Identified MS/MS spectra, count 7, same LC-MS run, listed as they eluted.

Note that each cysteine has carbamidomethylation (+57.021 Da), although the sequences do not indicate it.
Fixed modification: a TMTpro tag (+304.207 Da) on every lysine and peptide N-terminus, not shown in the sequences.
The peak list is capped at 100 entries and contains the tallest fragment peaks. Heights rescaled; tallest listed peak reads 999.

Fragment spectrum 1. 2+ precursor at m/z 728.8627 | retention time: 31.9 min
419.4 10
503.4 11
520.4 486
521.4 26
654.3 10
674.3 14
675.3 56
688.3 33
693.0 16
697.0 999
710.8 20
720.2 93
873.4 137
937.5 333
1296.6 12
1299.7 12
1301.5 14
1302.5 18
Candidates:
- NQQM[+15.9949]DPFTR [90%]
Mods: oxidation on M4
Mass error: +0.5 ppm
Explained intensity: 44%
Taxon: Homo sapiens
Order not shown by the fragments: M4-D5, P6-R9
Assigned peaks: 520.4 y4 | 937.5 b5 | 720.2 precursor-H2O++ | 675.3 b3 | 521.4 y4 isotope | 419.4 b1

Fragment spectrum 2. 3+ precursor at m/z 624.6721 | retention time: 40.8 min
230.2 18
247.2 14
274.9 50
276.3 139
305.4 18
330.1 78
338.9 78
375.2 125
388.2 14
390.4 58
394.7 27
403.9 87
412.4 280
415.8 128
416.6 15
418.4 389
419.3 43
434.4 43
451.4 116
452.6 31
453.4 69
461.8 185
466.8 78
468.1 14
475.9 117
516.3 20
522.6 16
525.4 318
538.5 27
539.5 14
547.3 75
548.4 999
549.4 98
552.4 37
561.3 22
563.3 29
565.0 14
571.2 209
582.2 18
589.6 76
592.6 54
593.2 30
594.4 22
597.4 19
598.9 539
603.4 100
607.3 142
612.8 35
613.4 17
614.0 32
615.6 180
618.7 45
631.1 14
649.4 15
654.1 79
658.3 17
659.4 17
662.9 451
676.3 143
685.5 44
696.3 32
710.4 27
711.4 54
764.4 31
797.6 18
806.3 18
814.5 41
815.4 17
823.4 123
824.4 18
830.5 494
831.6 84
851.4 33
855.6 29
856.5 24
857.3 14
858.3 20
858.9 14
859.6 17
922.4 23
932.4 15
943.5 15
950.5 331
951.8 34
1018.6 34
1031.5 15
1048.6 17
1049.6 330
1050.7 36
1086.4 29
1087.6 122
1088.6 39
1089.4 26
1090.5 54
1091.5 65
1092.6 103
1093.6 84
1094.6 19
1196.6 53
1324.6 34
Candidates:
- ENTDSVVM[+15.9949]QPK [99%]
Mods: oxidation on M8
Mass error: -0.6 ppm
Explained intensity: 50%
Taxon: Homo sapiens
Order not shown by the fragments: E1-D4
Assigned peaks: 548.4 y2 | 598.9 b8++ | 662.9 y9++ or b9++ | 950.5 b6 | 1049.6 b7 | 525.4 b7++ | 412.4 y4++ | 461.8 y5++ | 676.3 y3 | 823.4 y4 | 475.9 b6++ | 451.4 y1 | 603.4 y8-H2O++ | 549.4 y2 isotope | 338.9 y3++ | 1196.6 b8 | 1050.7 b7 isotope | 851.4 b5 | 452.6 y1 isotope | 764.4 b4 | 824.4 y4 isotope

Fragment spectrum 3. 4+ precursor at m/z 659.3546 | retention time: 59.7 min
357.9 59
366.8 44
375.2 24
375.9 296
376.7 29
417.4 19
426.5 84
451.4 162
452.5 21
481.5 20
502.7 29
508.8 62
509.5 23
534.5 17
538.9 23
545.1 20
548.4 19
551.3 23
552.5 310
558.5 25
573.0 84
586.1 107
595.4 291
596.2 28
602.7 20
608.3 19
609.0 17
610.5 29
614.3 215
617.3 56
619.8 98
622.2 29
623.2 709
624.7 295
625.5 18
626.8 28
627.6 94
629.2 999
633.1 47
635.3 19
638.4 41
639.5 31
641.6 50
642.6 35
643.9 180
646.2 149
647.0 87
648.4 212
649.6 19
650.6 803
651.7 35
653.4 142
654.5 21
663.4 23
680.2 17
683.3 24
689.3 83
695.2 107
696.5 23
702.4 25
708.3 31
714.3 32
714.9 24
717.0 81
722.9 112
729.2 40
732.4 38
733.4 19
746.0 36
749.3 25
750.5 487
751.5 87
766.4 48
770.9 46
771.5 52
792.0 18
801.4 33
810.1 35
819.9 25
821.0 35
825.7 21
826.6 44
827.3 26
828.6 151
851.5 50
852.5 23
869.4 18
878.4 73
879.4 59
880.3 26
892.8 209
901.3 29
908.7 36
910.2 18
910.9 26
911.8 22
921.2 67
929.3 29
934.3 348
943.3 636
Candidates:
- SINFLHQVCHDQTPTTK [99%]
Mods: only the fixed ones
Mass error: +0.5 ppm
Explained intensity: 40%
Taxon: Homo sapiens
Order not shown by the fragments: S1-F4, H6-Q7, V8-D11
Assigned peaks: 629.2 b13+++ | 943.3 b13++ | 750.5 y4 | 552.5 y2 | 375.9 y4++ | 892.8 b12++ | 451.4 y1 | 828.6 b11++ | 653.4 y3 | 586.1 y12+++ | 695.2 b15+++ | 751.5 y4 isotope | 426.5 y5++ | 573.0 b7++ | 766.4 b4 | 654.5 y3 isotope | 452.5 y1 isotope

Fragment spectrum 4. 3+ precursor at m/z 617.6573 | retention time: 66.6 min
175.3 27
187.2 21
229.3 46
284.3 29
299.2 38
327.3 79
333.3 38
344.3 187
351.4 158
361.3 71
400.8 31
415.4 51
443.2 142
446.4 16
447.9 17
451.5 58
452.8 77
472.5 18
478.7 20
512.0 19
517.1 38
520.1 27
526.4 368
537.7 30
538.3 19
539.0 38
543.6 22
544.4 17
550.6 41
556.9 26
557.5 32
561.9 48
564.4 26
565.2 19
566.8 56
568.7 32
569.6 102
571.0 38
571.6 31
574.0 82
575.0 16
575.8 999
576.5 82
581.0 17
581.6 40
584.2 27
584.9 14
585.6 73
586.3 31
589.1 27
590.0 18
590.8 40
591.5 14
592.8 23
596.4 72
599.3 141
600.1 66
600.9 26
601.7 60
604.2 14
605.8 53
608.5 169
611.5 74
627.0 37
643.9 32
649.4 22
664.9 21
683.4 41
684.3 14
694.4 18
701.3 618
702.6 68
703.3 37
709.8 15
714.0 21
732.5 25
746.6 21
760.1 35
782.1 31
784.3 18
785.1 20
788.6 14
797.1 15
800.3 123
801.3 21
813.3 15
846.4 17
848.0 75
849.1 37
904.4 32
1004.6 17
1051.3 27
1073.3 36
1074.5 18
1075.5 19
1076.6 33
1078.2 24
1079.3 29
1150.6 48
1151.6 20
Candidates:
- GSPGEDGFVPSALGTR [99%]
Mods: only the fixed ones
Mass error: +0.3 ppm
Explained intensity: 42%
Taxon: Homo sapiens
Order not shown by the fragments: G1-E5, D6-G7, P10-L13, G14-T15
Assigned peaks: 575.8 b9++ | 701.3 y7 | 526.4 b8++ | 351.4 y7++ | 800.3 y8 | 1150.6 b9 | 683.4 y7-H2O | 333.3 y3 | 904.4 b7 | 400.8 y8++ | 175.3 y1 | 732.5 b5 | 801.3 y8 isotope | 1151.6 b9 isotope | 684.3 y7-H2O isotope

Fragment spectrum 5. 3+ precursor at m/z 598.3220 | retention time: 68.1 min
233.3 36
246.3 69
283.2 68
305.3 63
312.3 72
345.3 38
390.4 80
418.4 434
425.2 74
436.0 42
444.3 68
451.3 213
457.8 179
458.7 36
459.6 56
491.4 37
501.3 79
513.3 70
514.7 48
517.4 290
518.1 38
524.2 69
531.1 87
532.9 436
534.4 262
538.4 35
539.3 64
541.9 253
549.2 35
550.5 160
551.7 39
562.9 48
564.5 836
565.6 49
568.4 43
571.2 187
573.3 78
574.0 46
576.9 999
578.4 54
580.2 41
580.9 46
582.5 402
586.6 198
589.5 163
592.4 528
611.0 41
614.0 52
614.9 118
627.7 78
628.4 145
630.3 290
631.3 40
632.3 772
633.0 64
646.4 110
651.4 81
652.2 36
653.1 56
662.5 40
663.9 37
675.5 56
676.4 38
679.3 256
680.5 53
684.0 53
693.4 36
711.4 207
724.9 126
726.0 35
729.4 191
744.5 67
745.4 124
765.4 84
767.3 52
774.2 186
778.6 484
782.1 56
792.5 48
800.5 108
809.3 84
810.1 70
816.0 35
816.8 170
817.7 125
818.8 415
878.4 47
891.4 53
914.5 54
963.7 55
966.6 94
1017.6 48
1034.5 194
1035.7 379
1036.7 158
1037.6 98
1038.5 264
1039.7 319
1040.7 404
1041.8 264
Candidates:
- FDGSPGQAVGEVVAR [99%]
Mods: only the fixed ones
Mass error: +0.1 ppm
Explained intensity: 20%
Taxon: Homo sapiens
Order not shown by the fragments: F1-S4, P5-Q7, G10-E11, A14-R15
Assigned peaks: 592.4 precursor-H2O+++ | 532.9 b8++ | 582.5 b9++ | 630.3 y6 | 541.9 y11++ | 711.4 b4 | 729.4 y7 | 724.9 b12++ | 800.5 y8 | 765.4 b13-H2O++ | 246.3 y2 | 444.3 y4 | 539.3 a2 | 631.3 y6 isotope | 345.3 y3 | 693.4 b4-H2O

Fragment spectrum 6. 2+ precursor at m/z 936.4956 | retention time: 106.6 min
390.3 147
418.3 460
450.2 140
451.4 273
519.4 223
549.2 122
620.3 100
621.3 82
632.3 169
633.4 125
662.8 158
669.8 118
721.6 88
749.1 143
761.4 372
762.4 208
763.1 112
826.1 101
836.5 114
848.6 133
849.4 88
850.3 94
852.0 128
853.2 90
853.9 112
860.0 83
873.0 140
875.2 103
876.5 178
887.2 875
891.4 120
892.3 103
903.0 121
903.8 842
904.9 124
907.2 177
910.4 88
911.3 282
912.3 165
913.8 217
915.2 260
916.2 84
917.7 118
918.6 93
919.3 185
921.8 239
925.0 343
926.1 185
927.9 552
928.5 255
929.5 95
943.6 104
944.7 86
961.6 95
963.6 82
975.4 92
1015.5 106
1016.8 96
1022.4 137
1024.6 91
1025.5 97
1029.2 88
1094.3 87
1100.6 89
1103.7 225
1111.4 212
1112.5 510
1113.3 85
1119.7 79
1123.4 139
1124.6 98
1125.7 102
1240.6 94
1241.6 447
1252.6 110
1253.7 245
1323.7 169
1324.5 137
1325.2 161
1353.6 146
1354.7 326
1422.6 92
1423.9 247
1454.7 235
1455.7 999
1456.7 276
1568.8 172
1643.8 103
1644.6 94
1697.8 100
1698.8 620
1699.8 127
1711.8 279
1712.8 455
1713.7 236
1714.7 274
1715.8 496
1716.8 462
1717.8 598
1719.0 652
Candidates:
- LTLESLYQAVCDR [99%]
Mods: only the fixed ones
Mass error: -0.9 ppm
Explained intensity: 22%
Taxon: Homo sapiens
Order not shown by the fragments: Y7-Q8, C11-D12
Assigned peaks: 927.9 precursor-H2O++ | 418.3 b1 | 761.4 b4 | 911.3 y7 | 1454.7 y12 | 519.4 b2 | 1111.4 y9 | 762.4 b4 isotope | 632.3 b3 | 1323.7 b9 | 912.3 y7 isotope | 390.3 a1 | 1353.6 y11 | 450.2 y3 | 848.6 b5 | 549.2 y4 | 1252.6 b8 | 943.6 b6-H2O | 620.3 y5 | 1697.8 b12 | 961.6 b6 | 1240.6 y10 | 1422.6 b10 | 1024.6 y8 | 849.4 b5 isotope

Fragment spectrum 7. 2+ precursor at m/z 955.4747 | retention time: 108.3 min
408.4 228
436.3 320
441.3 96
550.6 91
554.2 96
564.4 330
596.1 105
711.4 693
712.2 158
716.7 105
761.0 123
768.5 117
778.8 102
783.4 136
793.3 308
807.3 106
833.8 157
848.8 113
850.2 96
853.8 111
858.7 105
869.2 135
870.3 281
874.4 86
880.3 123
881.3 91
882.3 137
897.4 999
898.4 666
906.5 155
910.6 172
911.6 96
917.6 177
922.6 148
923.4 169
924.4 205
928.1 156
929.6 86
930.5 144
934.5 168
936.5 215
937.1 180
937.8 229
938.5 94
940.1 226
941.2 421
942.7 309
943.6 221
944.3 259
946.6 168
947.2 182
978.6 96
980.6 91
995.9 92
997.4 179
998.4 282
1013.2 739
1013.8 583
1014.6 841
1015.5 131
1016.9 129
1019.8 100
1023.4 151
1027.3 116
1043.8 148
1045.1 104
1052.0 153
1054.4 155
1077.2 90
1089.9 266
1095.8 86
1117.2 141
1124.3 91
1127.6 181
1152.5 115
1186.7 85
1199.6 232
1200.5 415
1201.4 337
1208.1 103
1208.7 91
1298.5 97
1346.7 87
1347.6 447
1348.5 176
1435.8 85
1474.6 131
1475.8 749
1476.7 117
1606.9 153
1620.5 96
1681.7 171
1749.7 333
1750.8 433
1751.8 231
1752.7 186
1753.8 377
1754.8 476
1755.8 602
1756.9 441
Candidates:
- MQFWPASYLCFR [90%]
Mods: only the fixed ones
Mass error: +0.5 ppm
Explained intensity: 22%
Taxon: Homo sapiens
Order not shown by the fragments: P5-S7, Y8-R12
Assigned peaks: 897.4 b4 | 1013.2 y8 | 711.4 b3 | 898.4 b4 isotope | 564.4 b2 | 436.3 b1 | 1199.6 y9 | 408.4 a1 | 946.6 precursor-H2O++ | 712.2 b3 isotope | 1474.6 y11 | 1152.5 b7 | 1346.7 y10

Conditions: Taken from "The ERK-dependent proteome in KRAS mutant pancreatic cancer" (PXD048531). Source organism: Homo sapiens. Digestion of the proteins employed trypsin. Run on Orbitrap Fusion Lumos, fragmented with CID. Expect fragment mass errors of up to 0.5 m/z.